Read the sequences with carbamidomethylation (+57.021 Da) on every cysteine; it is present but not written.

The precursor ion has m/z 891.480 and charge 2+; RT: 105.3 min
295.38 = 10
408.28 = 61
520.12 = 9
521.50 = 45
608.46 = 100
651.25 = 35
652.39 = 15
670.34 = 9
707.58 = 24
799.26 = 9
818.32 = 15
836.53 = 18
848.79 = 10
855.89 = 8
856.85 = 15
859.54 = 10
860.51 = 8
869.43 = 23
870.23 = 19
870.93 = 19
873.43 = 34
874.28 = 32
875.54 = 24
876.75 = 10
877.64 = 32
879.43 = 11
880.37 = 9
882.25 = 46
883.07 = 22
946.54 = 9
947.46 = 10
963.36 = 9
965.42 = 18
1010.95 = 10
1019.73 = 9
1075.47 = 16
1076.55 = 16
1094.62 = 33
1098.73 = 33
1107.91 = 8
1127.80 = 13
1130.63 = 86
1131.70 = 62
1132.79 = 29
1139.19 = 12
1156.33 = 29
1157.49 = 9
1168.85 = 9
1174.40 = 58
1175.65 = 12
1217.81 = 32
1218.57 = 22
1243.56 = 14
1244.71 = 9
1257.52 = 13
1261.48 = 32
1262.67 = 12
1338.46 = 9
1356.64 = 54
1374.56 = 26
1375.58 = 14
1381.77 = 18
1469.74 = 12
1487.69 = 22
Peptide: SSLISSLEEEVSILNR(+6)
Match probability: 99%
Modified residues: a heavy SILAC label on R16
Elemental formula: C69[13C]6H130N20O29
Theoretical neutral mass: 1780.9514 Da
Matched intensity: 46%
Bonds covered: 9 of 15
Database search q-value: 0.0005
From protein: Nuclear mitotic apparatus protein 1 (Numa1, E9Q7G0)
Precursor neutral mass: 1780.945 Da
Stretches of unproven order: S1-I4, S5-L7, N15-R16
Marked peaks: 295.38 y2 | 408.28 y3 | 521.50 y4 | 608.46 y5 | 670.34 b7-H2O | 707.58 y6 | 836.53 y7 | 882.25 precursor-H2O^2+ | 946.54 b9 | 947.46 y8-H2O | 965.42 y8 | 1075.47 b10 | 1094.62 y9 | 1174.40 b11 | 1243.56 b12-H2O | 1244.71 b12-H2O 13C | 1261.48 b12 | 1262.67 b12 13C | 1356.64 b13-H2O | 1374.56 b13 | 1375.58 b13 13C | 1381.77 y12 | 1469.74 b14-H2O | 1487.69 b14

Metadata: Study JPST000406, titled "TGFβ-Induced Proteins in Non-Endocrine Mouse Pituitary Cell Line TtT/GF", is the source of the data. Species: Mus musculus. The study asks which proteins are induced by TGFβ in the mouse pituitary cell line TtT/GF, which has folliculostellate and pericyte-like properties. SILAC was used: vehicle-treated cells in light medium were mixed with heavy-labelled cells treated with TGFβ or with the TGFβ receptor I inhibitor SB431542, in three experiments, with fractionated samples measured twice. Sample details: strain: TtT/GF; material: cultured cells; silac mix: vehicle (light) and TGFβ (heavy); fraction: fraction 3. For digestion, trypsin was used. Run on LTQ Orbitrap. Fragment masses are of low resolution, good to about 0.5 m/z.